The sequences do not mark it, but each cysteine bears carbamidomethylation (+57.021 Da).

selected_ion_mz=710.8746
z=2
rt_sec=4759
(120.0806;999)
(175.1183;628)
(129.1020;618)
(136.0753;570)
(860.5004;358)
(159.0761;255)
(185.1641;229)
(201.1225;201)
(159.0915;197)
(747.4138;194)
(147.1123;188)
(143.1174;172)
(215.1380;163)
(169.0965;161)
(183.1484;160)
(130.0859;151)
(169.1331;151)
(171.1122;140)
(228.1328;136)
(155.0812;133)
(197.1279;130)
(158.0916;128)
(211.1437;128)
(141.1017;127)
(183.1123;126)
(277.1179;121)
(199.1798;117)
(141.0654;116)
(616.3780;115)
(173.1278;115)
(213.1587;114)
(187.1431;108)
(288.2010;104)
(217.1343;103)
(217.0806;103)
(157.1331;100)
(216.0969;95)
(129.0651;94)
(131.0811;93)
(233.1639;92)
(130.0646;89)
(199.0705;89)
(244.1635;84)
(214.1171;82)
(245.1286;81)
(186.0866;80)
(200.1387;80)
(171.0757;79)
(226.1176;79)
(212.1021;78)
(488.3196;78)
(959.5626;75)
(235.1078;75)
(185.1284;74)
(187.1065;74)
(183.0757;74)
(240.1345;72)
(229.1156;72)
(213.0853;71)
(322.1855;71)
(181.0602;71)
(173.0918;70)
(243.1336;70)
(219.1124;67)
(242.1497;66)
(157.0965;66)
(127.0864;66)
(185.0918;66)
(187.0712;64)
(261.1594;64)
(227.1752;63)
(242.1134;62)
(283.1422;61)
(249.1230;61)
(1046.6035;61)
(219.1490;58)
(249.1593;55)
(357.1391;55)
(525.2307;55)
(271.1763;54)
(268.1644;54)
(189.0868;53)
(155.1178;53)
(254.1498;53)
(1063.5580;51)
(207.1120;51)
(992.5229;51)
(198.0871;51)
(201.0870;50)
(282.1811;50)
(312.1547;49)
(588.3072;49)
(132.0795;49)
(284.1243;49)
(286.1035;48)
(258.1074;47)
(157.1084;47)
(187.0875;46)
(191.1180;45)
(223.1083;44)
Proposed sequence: TGTDSVLMQSLLR (50%) / TGTDSVLMQSLIR (50%)
Neutral mass: 1419.735 Da
Peaks accounted for (top candidate): {"a2": 131.0811, "b2-H2O": 141.0654, "y1-H2O": 157.1084, "y1-NH3": 158.0916, "b2": 159.0761, "y1": 175.1183, "b3-H2O": 242.1134, "y2-NH3": 271.1763, "y2": 288.2010, "b4-H2O": 357.1391, "y4": 488.3196, "y5": 616.3780, "y6": 747.4138, "y7": 860.5004, "y8": 959.5626, "y9": 1046.6035}

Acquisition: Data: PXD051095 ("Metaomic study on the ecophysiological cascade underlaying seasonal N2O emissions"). Sample details: organism: wastewater treatment plant microbial community; extract: total protein, tryptic peptides. Enzymatic digestion was performed using trypsin. The instrument in this experiment was Q Exactive Plus; ions were fragmented by HCD.